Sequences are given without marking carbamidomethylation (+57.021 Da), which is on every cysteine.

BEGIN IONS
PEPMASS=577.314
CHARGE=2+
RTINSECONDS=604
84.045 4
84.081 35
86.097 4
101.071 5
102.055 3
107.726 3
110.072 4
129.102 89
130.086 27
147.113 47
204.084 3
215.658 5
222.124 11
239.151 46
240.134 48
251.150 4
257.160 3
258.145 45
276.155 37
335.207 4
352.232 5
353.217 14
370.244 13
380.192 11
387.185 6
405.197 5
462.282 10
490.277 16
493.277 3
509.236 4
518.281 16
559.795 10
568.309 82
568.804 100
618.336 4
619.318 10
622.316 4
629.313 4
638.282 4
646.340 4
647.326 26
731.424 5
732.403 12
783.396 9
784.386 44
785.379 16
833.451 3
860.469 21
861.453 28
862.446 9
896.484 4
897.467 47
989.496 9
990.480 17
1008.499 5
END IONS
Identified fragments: 568.80 = prec-17^2+ | 129.10 = y1-18 | 568.31 = prec-18^2+ | 240.13 = b2-17 | 147.11 = y1 | 897.47 = y7 | 239.15 = b2-18 | 258.15 = y2-18 | 784.39 = y6 | 276.16 = y2 | 84.08 = Imm-K-17 | 861.45 = b7-17 | 130.09 = y1-17 | 647.33 = y5 | 860.47 = b7-18 | 990.48 = b8-17 | 518.28 = y4 | 490.28 = b4-17 | 353.22 = b3-17 | 370.24 = b3 | 732.40 = b6-17 | 380.19 = int. LHE | 619.32 = b5-17 | 989.50 = b8-18 | 387.19 = y3-18 | 731.42 = b6-18 | 405.20 = y3 | 101.07 = a1 | 352.23 = b3-18 | 629.31 = y5-18 | 84.05 = Imm-E-18 | 251.15 = int. LH | 509.24 = int. HELQ(deam) | 618.34 = b5-18 | 86.10 = Imm-L/I | 110.07 = Imm-H | 257.16 = b2 | 102.06 = Imm-E | 493.28 = int. LHEL
Potential peptides:
- QKLHELQ(deam)EK: 99%
Mods: deamidation on Q7 | Bond coverage: 7 of 8 | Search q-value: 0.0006 | Precursor neutral mass: 1152.613 Da | Order not fixed by the main ion series: Q1-K2

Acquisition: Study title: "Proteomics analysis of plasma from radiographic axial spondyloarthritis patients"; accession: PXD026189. Material from Homo sapiens was analysed. Plasma depleted of six abundant proteins (Hu6 affinity cartridge), short SDS-PAGE migration, single band excised, trypsin digestion, label-free LC-MS/MS on Q Exactive HF. Sample details: material: depleted plasma; time: baseline; treatment: none (pre-treatment); clinical group: axial spondyloarthritis, non-responder. The digest was prepared with trypsin. The instrument in this experiment was Q Exactive HF.